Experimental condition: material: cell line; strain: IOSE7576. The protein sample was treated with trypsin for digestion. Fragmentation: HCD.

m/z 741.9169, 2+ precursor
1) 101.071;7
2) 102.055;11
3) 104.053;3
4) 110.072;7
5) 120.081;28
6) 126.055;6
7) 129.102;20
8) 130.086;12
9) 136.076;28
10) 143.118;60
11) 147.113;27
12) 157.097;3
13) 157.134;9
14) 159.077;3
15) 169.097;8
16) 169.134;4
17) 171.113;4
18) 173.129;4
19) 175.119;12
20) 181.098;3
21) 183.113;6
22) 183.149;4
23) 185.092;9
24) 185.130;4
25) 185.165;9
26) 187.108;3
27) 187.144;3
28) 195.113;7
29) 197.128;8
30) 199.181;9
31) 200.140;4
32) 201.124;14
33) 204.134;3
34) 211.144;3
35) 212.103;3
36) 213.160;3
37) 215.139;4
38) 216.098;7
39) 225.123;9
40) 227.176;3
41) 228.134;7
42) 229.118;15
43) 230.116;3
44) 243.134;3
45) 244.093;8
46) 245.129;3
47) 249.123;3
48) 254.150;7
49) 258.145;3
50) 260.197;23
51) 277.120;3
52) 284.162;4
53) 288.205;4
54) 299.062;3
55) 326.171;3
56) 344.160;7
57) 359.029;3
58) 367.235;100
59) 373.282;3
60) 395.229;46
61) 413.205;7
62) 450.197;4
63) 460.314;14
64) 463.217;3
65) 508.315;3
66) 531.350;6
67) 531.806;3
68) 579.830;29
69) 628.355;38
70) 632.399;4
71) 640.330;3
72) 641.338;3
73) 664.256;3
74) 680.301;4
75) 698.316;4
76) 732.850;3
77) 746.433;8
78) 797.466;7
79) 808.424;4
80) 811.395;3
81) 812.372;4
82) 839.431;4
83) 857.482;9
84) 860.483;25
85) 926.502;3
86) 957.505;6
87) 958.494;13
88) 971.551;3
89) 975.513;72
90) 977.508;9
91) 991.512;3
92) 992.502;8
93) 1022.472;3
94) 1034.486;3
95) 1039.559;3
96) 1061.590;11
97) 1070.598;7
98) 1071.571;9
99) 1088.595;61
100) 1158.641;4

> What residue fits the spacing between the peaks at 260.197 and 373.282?
Observed difference: 113.085. Matching residue: leucine or isoleucine (L/I). Residue mass: 113.084.

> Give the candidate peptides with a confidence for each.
{"(-17.03)-QLGIIDNNTASILK": "99%"}

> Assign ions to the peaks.
101.071 (immonium Q) | 129.102 (y1-18) | 130.086 (y1-17) | 147.113 (y1) | 197.128 (a2) | 225.123 (b2) | 254.150 (a3) | 260.197 (y2) | 367.235 (a4) | 373.282 (y3) | 395.229 (b4) | 460.314 (y4) | 508.315 (b5) | 531.350 (y5) | 632.399 (y6) | 746.433 (y7) | 860.483 (y8) | 957.505 (y9-18) | 958.494 (y9-17) | 975.513 (y9) | 1070.598 (y10-18) | 1071.571 (y10-17) | 1088.595 (y10)

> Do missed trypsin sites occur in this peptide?
Missed cleavages: none.

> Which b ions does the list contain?
b2, b4 and b5.

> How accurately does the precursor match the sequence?
The theoretical m/z is 741.9118, which gives an error of +6.9 ppm.